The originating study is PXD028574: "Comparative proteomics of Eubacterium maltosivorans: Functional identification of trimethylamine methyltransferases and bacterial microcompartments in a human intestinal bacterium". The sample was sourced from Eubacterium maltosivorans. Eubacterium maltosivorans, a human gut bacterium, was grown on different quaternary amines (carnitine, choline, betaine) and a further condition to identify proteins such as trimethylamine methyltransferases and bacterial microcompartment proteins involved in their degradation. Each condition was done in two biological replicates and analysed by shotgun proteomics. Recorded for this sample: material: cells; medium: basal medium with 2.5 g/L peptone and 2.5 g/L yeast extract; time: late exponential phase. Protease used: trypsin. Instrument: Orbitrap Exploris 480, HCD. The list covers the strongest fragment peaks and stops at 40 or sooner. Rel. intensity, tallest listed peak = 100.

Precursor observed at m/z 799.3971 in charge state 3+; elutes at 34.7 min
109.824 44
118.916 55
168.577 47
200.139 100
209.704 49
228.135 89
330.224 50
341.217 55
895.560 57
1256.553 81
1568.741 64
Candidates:
1. NLIVTCANPTIEAANEMMVHPK, probability 60%
2. other, probability 40%
What each peak is:
a2: 200.14
b2: 228.14
b3: 341.22
y11: 1256.55